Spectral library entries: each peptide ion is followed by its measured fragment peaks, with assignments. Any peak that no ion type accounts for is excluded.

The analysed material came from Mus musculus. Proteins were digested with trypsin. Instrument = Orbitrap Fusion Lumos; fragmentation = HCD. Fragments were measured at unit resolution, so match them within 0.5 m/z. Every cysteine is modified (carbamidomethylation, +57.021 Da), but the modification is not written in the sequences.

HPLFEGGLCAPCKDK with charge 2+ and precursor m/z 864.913
129.10	4 <y1-H2O>
147.09	2 <y1>
235.12	26 <b2>
262.16	3 <y2>
330.12	15 <b3-H2O>
348.15	3 <b3>
390.24	3 <y3>
487.22	2 <y8-H2O²⁺>
550.20	2 <y4>
629.30	2 <y5-H2O>
647.32	19 <y5>
648.32	4 <y5 isotope>
691.44	4 <y12²⁺>
718.30	5 <y6>
719.35	2 <y6 isotope>
748.00	3 <y13²⁺>
783.10	12 <b14-H2O²⁺>
792.04	6 <b14²⁺>
796.54	24 <y14²⁺>
833.43	3 <b8-H2O>
851.47	2 <b8>
856.11	100 <precursor-H2O²⁺>
878.35	4 <y7>
879.27	1 <y7 isotope>
993.48	1 <b9-H2O>
1381.58	3 <y12>
1382.54	1 <y12 isotope>
1494.77	3 <y13>
Assignment confidence: 0.99

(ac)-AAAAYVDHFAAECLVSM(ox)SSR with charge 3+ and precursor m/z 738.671
136.08	19 <imm(Y)>
175.10	14 <y1>
185.14	100 <b2>
256.12	93 <b3>
327.21	49 <b4>
341.81	16 <y6²⁺>
349.15	16 <y3>
490.24	15 <b5>
496.20	18 <y4>
583.18	85 <y5>
584.22	39 <y5 isotope>
682.25	77 <y6>
683.24	37 <y6 isotope>
795.34	28 <y7>
841.28	23 <b8>
955.32	14 <y8>
980.20	17 <y17²⁺>
988.44	13 <b9>
Assignment confidence: 0.99

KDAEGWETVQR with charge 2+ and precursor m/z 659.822
175.06	30 <y1>
226.14	28 <b2-H2O>
244.05	40 <b2>
315.10	26 <b3>
444.12	25 <b4>
503.22	35 <y4>
632.37	43 <y5>
650.66	28 <precursor-H2O²⁺>
818.35	49 <y6>
875.36	100 <y7>
876.44	59 <y7 isotope>
1075.47	17 <y9>
Assignment confidence: 0.99

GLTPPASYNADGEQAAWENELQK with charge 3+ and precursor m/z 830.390
129.09	41 <y1-H2O>
136.14	18 <imm(Y)>
143.17	30 <a2>
147.08	89 <y1>
159.02	56 <imm(W)>
171.10	55 <b2>
257.11	18 <y2-H2O>
272.13	55 <b3>
275.19	30 <y2>
388.22	31 <y3>
473.66	20 <y7²⁺>
517.29	34 <y4>
537.28	20 <b6>
631.23	53 <y5>
701.21	43 <b14²⁺>
760.30	95 <y6>
761.41	36 <y6 isotope>
772.52	23 <b16²⁺>
787.48	19 <b8>
929.41	22 <y7-NH3>
946.40	100 <y7>
947.45	60 <y7 isotope>
1017.39	52 <y8>
1018.40	23 <y8 isotope>
Assignment confidence: 0.99